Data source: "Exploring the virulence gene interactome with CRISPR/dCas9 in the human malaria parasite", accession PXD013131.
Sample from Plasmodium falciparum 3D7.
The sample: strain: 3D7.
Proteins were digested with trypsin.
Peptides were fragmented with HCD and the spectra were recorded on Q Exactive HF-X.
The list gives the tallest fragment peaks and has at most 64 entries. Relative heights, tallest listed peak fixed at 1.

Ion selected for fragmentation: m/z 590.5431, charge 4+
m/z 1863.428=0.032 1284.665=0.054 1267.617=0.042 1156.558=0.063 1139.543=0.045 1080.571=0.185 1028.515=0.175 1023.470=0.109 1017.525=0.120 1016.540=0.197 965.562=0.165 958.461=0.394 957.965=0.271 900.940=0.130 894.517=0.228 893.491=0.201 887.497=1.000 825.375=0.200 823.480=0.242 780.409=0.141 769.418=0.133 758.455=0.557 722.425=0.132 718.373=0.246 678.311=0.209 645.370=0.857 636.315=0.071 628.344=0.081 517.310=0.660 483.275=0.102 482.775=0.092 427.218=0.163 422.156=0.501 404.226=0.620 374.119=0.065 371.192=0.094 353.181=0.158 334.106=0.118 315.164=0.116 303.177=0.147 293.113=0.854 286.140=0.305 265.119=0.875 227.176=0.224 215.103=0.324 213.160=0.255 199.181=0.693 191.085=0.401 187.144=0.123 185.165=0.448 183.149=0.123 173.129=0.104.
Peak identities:
- a2, 199.181
- y15 2+ 13C, 958.461
- y15 2+, 957.965
- y6, 718.373
- b2, 227.176
- y8, 1028.515
- y16 2+, 1023.470
- y9, 1156.558
- y10, 1284.665
- y9-NH3, 1139.543
- y10-NH3, 1267.617
Candidate: ILSMDEEEKKQYFETNNIK
Conf.: 90%
PTMs: none
Precursor error: +0.8 ppm
Explained intensity: 17%
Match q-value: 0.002
From protein: Obg-like ATPase 1 (PF3D7_0722400, Q8IBM9)
Location: 268-286
Further peaks fit a co-eluting peptide: YEELQITAGR, 2+, precursor 590.30. Ions: b2 293.113, y3 303.177, y4 404.226, b3 422.156, y5 517.310, y6 645.370, y7 758.455, y8 887.497, y9 1016.540